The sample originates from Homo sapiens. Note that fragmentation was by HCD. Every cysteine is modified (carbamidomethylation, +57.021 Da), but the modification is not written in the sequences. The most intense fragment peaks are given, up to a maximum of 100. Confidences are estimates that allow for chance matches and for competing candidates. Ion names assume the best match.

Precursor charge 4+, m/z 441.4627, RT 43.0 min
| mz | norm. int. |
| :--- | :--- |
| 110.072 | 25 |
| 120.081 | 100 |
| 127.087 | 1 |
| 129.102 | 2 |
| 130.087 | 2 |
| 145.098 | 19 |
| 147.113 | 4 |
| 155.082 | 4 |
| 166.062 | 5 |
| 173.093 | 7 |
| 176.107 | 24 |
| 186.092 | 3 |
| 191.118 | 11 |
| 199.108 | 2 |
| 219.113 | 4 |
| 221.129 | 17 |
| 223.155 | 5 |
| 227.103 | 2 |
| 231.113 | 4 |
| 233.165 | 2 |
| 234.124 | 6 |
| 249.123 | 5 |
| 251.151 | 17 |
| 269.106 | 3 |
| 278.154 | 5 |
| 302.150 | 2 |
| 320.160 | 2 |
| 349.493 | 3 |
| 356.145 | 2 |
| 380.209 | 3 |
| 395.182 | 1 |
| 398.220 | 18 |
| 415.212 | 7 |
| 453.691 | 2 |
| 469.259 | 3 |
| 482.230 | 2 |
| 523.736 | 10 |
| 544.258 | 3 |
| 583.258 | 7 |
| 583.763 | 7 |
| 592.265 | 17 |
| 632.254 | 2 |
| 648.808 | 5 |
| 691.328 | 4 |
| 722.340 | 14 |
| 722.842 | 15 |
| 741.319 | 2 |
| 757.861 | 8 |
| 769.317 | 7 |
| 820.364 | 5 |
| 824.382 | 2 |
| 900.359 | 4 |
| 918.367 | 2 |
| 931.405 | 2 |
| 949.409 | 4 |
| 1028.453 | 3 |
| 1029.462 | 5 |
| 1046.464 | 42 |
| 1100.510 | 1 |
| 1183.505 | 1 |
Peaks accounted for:
m/z 110.07: imm(H)
m/z 120.08: imm(F)
m/z 129.10: y1-H2O
m/z 130.09: y1-NH3
m/z 145.10: int. TA-CO
m/z 147.11: y1
m/z 155.08: int. TA-H2O
m/z 173.09: int. TA
m/z 191.12: int. AF-CO
m/z 199.11: int. PE-CO
m/z 219.11: int. AF
m/z 221.13: a2
m/z 223.16: int. LH-CO
m/z 227.10: int. PE
m/z 231.11: y5+++
m/z 249.12: b2
m/z 251.15: int. LH
m/z 269.11: int. HM
m/z 278.15: y2
m/z 302.15: b3-H2O
m/z 320.16: b3
m/z 349.49: y8+++
m/z 356.15: int. PEE
m/z 395.18: y9+++
m/z 398.22: int. FLH
m/z 415.21: y3
m/z 469.26: int. AFLH
m/z 523.74: y8++
m/z 544.26: y4
m/z 583.26: y9-H2O++
m/z 583.76: y9-H2O++ 13C
m/z 592.27: y9++
m/z 632.25: int. PEEFE
m/z 648.81: y10++
m/z 691.33: y5
m/z 722.34: y11++
m/z 722.84: y11++ 13C
m/z 757.86: y12++
m/z 769.32: int. PEEFEH
m/z 820.36: y6
m/z 931.41: y7-H2O
m/z 949.41: y7
m/z 1028.45: y8-H2O
m/z 1046.46: y8
Suggested sequence: FTAFLHPEEFEHMK - 0.99
Theoretical neutral mass: 1761.8185 Da
Precursor mass error: +1.8 ppm
Share of listed intensity explained: 87%
Protein match: Reticulocalbin-1 (RCN1, Q15293)
Protein positions: 191-204
Residues whose order the peaks leave open: F1-T2